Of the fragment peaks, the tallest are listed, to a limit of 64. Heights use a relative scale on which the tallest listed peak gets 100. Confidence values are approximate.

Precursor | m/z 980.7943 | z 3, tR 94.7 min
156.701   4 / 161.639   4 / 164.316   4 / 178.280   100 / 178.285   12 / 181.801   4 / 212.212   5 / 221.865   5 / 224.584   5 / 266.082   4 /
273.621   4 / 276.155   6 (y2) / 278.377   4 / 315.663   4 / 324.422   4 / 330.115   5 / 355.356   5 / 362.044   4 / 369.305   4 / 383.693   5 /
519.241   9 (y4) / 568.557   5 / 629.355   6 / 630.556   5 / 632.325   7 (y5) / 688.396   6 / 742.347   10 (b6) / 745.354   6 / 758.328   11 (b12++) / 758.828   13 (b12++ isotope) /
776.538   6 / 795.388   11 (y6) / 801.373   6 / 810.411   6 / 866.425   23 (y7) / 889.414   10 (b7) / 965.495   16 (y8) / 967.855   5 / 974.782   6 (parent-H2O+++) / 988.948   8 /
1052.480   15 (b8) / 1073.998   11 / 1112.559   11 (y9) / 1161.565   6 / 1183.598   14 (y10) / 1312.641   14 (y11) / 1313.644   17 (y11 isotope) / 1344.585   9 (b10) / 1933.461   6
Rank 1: NDQREVFYYENGIEAFVAYLNEEK, high, 99%
Theoretical neutral mass: 2939.3614 Da
Error: -0.1 ppm
Explained intensity: 43%
Cleavages seen: 14 of 23
Measured neutral mass: 2939.361 Da
Residues the ladder does not order: N1-V6, Y9-E10, N11-G12, N21-E22, E23-K24

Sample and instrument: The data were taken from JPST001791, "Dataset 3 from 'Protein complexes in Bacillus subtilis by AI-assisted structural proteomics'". Sample from Bacillus subtilis subsp. subtilis str. 168. Sample conditions: strain: 168; material: cells, soluble proteome; treatment: in-cell crosslinking with DSSO; extract: crosslinked peptides enriched by cation exchange and size exclusion chromatography. The sample was digested using trypsin. Run on Orbitrap Fusion Lumos.